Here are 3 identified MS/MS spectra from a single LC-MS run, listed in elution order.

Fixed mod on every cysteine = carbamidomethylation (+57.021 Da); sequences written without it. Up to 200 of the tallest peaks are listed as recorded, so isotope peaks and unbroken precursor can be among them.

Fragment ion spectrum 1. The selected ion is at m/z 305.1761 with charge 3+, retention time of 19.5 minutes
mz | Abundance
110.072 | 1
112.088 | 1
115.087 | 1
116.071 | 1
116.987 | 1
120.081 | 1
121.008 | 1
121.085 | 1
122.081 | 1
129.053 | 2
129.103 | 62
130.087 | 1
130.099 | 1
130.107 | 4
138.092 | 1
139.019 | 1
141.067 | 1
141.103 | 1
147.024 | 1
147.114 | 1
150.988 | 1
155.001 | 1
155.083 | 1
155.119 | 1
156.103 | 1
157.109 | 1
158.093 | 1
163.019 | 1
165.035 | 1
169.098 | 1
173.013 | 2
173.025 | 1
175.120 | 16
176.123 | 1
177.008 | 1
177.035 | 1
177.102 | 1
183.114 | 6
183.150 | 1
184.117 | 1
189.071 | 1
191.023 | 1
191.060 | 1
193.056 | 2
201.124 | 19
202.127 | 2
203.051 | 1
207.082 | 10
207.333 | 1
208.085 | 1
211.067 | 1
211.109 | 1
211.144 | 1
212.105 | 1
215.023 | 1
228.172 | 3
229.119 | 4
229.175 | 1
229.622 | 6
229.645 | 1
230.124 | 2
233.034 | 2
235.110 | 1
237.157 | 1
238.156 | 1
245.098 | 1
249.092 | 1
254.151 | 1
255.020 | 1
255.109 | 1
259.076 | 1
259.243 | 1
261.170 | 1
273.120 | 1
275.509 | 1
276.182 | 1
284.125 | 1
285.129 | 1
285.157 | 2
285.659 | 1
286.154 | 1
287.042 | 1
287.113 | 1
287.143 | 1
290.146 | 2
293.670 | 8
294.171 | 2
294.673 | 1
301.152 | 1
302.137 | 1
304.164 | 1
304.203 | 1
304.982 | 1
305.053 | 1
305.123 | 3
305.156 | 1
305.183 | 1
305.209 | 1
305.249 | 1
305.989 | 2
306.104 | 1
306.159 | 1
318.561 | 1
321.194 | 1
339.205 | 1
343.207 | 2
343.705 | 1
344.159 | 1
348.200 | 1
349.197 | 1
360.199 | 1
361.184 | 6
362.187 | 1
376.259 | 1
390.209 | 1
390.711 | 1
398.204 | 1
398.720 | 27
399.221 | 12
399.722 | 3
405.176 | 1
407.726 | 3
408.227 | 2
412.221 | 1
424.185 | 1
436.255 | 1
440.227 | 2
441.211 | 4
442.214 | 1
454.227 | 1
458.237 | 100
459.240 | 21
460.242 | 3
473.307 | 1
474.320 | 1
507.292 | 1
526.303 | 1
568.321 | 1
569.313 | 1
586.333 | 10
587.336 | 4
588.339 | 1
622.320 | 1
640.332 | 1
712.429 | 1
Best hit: VEVKPADR, probability 99%
Precursor mass error: +3.9 ppm
Residues the ladder does not order: none
What each peak is: [(175.120, "y1"), (290.146, "y2"), (361.184, "y3"), (458.237, "y4"), (229.622, "y4^2+"), (586.333, "y5"), (293.670, "y5^2+"), (343.207, "y6^2+"), (407.726, "y7^2+"), (229.119, "b2"), (157.109, "y1-H2O"), (158.093, "y1-NH3"), (273.120, "y2-NH3"), (344.159, "y3-NH3"), (440.227, "y4-H2O"), (441.211, "y4-NH3"), (568.321, "y5-H2O"), (285.157, "y5-NH3^2+"), (398.720, "y7-H2O^2+"), (211.109, "b2-H2O"), (201.124, "a2"), (141.103, "PA-CO internal"), (169.098, "PA internal"), (228.172, "VK internal"), (284.125, "PAD internal"), (412.221, "KPAD internal"), (112.088, "immonium R-NH3"), (176.123, "y1 13C"), (202.127, "a2 13C"), (229.175, "VK internal 13C"), (230.124, "y4^2+ 13C"), (285.129, "PAD internal 13C"), (285.659, "y5-NH3^2+ 13C"), (294.171, "y5^2+ 13C"), (294.673, "y5^2+ 13C2"), (343.705, "y6^2+ 13C"), (362.187, "y3 13C"), (399.221, "y7-H2O^2+ 13C"), (399.722, "y7-H2O^2+ 13C2"), (408.227, "y7^2+ 13C"), (442.214, "y4-NH3 13C"), (459.240, "y4 13C"), (460.242, "y4 13C2"), (587.336, "y5 13C"), (588.339, "y5 13C2")]

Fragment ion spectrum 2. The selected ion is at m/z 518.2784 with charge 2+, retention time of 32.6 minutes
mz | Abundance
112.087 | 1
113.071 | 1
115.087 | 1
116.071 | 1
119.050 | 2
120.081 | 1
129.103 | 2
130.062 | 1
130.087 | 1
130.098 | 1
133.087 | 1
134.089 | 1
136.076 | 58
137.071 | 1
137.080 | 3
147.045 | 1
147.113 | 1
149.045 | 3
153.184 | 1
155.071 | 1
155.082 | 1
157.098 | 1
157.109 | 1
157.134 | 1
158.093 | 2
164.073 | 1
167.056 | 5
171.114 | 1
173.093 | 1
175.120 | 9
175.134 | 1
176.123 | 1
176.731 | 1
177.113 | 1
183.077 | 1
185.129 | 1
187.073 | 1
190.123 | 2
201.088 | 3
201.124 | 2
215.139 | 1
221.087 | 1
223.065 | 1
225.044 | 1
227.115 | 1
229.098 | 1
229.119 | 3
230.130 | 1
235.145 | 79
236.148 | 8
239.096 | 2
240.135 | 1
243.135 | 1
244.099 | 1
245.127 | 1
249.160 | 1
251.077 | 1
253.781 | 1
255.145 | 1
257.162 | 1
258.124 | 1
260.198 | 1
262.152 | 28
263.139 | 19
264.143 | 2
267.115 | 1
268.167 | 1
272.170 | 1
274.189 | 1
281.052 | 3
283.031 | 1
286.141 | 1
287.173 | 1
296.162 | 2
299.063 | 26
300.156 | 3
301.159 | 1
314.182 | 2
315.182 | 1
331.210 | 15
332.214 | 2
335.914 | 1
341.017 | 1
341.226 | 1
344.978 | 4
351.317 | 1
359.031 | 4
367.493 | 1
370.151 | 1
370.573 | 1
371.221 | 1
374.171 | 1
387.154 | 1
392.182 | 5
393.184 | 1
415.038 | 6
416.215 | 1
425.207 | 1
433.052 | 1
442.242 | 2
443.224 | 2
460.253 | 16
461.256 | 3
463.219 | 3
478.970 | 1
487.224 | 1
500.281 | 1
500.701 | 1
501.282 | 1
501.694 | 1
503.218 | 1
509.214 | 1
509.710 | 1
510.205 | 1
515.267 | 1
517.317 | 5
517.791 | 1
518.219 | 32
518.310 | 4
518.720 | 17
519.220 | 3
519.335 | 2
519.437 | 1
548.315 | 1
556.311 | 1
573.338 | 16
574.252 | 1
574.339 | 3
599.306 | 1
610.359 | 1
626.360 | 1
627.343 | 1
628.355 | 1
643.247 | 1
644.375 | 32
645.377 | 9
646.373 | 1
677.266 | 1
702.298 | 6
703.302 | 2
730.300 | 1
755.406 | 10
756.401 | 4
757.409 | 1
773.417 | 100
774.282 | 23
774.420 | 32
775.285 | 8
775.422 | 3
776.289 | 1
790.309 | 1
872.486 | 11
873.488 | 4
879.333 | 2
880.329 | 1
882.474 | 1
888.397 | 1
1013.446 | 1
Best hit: YVEAIEGVR, probability 99%
Precursor mass error: +2.5 ppm
Residues the ladder does not order: none
What each peak is: [(175.120, "y1"), (274.189, "y2"), (331.210, "y3"), (460.253, "y4"), (573.338, "y5"), (287.173, "y5^2+"), (644.375, "y6"), (773.417, "y7"), (872.486, "y8"), (263.139, "b2"), (392.182, "b3"), (463.219, "b4"), (157.109, "y1-H2O"), (158.093, "y1-NH3"), (257.162, "y2-NH3"), (314.182, "y3-NH3"), (442.242, "y4-H2O"), (443.224, "y4-NH3"), (556.311, "y5-NH3"), (626.360, "y6-H2O"), (627.343, "y6-NH3"), (755.406, "y7-H2O"), (245.127, "b2-H2O"), (374.171, "b3-H2O"), (235.145, "a2"), (129.103, "GV-CO internal"), (157.098, "GV internal"), (157.134, "AI-CO internal"), (173.093, "EA-CO internal"), (183.077, "EA-H2O internal"), (185.129, "AI internal"), (187.073, "EG internal"), (201.088, "EA internal"), (201.124, "VE-CO internal"), (215.139, "IE-CO internal"), (229.119, "VE internal"), (243.135, "IE internal"), (286.141, "EGV internal"), (300.156, "VEA internal"), (112.087, "immonium R-NH3"), (136.076, "immonium Y"), (137.080, "immonium Y 13C"), (176.123, "y1 13C"), (236.148, "a2 13C"), (264.143, "b2 13C"), (301.159, "VEA internal 13C"), (315.182, "y3-NH3 13C"), (332.214, "y3 13C"), (393.184, "b3 13C"), (461.256, "y4 13C"), (574.339, "y5 13C"), (645.377, "y6 13C"), (774.420, "y7 13C"), (775.422, "y7 13C2"), (873.488, "y8 13C")]

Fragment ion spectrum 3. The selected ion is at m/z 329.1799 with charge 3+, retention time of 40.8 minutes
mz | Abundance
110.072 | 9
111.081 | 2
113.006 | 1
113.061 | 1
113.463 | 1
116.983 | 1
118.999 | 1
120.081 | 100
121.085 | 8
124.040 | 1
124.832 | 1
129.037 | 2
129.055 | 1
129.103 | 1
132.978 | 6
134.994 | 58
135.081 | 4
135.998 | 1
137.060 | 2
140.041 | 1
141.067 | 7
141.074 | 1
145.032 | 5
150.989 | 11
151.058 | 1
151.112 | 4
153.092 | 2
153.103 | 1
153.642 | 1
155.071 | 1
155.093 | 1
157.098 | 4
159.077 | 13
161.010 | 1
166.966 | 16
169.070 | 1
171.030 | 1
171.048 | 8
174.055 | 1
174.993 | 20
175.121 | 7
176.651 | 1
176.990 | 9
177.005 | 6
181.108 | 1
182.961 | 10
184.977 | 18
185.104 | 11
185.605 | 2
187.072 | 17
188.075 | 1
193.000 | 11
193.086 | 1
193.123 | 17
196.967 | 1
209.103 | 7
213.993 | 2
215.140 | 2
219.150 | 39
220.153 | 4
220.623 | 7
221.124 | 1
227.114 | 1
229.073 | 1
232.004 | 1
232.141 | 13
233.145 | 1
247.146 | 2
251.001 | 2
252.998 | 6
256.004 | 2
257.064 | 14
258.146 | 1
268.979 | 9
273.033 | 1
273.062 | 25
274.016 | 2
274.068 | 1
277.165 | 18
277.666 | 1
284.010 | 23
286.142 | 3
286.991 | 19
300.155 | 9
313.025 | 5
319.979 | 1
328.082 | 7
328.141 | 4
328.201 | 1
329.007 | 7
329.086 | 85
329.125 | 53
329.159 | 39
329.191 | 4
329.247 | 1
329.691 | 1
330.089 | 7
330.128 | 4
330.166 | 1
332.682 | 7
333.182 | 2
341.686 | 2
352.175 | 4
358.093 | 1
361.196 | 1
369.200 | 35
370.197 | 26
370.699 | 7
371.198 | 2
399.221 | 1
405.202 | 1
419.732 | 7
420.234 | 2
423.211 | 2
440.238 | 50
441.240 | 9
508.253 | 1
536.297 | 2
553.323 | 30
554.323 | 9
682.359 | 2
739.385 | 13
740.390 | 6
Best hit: FVGELAHGR, probability 99%
Precursor mass error: +3.8 ppm
Residues the ladder does not order: none
What each peak is: [(175.121, "y1"), (232.141, "y2"), (369.200, "y3"), (185.104, "y3^2+"), (440.238, "y4"), (220.623, "y4^2+"), (553.323, "y5"), (277.165, "y5^2+"), (682.359, "y6"), (341.686, "y6^2+"), (739.385, "y7"), (370.197, "y7^2+"), (419.732, "y8^2+"), (247.146, "b2"), (352.175, "y3-NH3"), (423.211, "y4-NH3"), (536.297, "y5-NH3"), (332.682, "y6-H2O^2+"), (361.196, "y7-H2O^2+"), (219.150, "a2"), (129.103, "VG-CO internal"), (157.098, "VG internal"), (159.077, "GE-CO internal"), (181.108, "AH-CO internal"), (187.072, "GE internal"), (209.103, "AH internal"), (286.142, "VGE internal"), (300.155, "GEL internal"), (110.072, "immonium H"), (120.081, "immonium F"), (121.085, "immonium F 13C"), (185.605, "y3^2+ 13C"), (188.075, "GE internal 13C"), (220.153, "a2 13C"), (221.124, "y4^2+ 13C"), (233.145, "y2 13C"), (277.666, "y5^2+ 13C"), (333.182, "y6-H2O^2+ 13C"), (370.699, "y7^2+ 13C"), (371.198, "y7^2+ 13C2"), (420.234, "y8^2+ 13C"), (441.240, "y4 13C"), (554.323, "y5 13C"), (740.390, "y7 13C")]

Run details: Sample organism: Homo sapiens. MS2 fragmentation method: HCD.